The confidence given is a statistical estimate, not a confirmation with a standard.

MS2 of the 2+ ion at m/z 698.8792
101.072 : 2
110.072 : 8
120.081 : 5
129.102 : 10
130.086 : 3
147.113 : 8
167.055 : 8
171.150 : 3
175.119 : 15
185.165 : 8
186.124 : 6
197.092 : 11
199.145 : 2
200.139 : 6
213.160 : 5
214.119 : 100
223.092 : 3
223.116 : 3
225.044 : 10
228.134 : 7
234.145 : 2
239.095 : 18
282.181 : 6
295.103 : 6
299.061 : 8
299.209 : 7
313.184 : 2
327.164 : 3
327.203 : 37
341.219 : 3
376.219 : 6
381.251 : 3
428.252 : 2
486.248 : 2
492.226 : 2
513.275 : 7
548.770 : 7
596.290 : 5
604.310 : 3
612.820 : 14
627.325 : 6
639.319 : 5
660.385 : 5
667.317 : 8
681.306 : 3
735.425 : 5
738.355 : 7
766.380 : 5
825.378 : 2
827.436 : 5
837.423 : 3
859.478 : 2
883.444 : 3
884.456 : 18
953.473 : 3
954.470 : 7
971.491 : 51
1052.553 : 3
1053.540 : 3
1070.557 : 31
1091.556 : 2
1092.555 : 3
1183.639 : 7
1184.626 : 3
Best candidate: VNIVSGSLNHAASK
Probability correct: 99%
Modified residues: none
Formula: C59H101N19O20
Theoretical neutral mass: 1395.7470 Da
Share of listed intensity explained: 67%
Cleavages seen: 10 of 13
Taxon: Homo sapiens
Measured neutral mass: 1395.744 Da
Interpreted peaks: 110.07 Imm-H, 129.10 y(1)-H2O, 130.09 y(1)-NH3, 147.11 y(1), 185.17 int. IV-CO, 186.12 a(2), 197.09 b(2)-NH3, 200.14 int. NI-CO, 213.16 int. IV, 214.12 b(2), 228.13 int. NI, 234.15 y(2), 299.21 a(3), 327.20 b(3), 376.22 y(4), 486.25 y(10)(2+), 513.28 y(5), 627.33 y(6), 827.44 y(8), 884.46 y(9), 953.47 y(10)-H2O, 954.47 y(10)-NH3, 971.49 y(10), 1052.55 y(11)-H2O, 1053.54 y(11)-NH3, 1070.56 y(11), 1183.64 y(12)

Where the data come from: The biological material was derived from Homo sapiens. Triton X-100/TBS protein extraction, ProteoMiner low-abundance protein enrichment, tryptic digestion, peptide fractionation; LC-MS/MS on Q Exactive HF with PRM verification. Sample conditions: material: liver tissue; method: LC-MS/MS, Q Exactive HF. MS2 fragmentation method: HCD.